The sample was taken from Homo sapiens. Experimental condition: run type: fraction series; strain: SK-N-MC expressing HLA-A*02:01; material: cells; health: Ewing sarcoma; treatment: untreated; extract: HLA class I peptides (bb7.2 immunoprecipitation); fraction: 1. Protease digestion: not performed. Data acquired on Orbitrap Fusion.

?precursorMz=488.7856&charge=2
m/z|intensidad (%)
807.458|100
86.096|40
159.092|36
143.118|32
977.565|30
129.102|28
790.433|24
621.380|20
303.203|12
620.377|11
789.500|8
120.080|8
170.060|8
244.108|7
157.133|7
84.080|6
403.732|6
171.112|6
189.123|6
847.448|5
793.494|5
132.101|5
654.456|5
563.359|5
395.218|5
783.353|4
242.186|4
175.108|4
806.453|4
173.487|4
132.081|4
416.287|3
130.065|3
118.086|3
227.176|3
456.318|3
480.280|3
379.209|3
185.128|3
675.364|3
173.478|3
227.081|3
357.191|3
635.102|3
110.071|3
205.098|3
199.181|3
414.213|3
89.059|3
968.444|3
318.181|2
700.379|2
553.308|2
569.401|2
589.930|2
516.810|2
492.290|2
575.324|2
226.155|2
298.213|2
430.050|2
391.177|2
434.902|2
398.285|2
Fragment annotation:
y1: 118.086
y2: 175.108
y3: 303.203
y4: 416.287
y5: 563.359
y6: 620.377
y7: 806.453
y7++: 403.732
b2: 171.112
b3: 357.191
b4: 414.213
y7-NH3++: 395.218
a2: 143.118
internal-GFI: 318.181
internal-WGF: 391.177
Imm-K-NH3: 84.080
Imm-L/I: 86.096
Imm-F: 120.080
Imm-W: 159.092
Best match: GIWGFIKGV
ID confidence: confident
PTMs: none; Calculated mass: 975.5542 Da; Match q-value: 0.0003; Source protein: Protein PRRC1 (PRRC1, Q96M27); Position in protein: 212-220; Observed mass: 975.557 Da; Order not fixed by the main ion series: G1-I2